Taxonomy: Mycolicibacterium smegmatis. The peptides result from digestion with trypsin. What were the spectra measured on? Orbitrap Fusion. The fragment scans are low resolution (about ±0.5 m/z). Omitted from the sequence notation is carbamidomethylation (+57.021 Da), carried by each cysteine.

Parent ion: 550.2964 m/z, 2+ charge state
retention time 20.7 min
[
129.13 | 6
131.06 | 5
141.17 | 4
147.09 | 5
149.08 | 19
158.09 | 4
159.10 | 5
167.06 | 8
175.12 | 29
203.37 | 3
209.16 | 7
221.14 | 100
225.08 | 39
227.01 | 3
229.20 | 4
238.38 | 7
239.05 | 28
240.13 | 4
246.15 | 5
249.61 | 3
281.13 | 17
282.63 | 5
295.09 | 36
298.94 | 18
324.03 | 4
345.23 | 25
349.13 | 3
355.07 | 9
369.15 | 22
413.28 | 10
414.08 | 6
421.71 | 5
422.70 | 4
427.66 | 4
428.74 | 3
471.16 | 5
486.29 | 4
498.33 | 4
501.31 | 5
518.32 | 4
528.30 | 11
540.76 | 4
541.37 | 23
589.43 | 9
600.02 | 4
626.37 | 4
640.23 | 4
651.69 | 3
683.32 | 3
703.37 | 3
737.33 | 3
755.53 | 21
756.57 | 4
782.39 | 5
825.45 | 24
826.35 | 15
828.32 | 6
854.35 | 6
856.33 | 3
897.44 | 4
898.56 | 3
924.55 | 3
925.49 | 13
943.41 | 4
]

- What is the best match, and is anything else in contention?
  GTVPREDVAR
How sure: very strong

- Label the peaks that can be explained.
  131.06 = a2; 141.17 = b2-H2O; 158.09 = y1-NH3; 159.10 = b2; 175.12 = y1; 229.20 = y2-NH3; 246.15 = y2; 295.09 = y5 2+; 345.23 = y3; 355.07 = b4; 541.37 = precursor-H2O 2+; 589.43 = y5; 640.23 = b6; 737.33 = b7-H2O; 755.53 = b7; 756.57 = b7 isotope; 825.45 = y7-NH3; 826.35 = y7-NH3 isotope; 854.35 = b8; 924.55 = y8-NH3; 925.49 = b9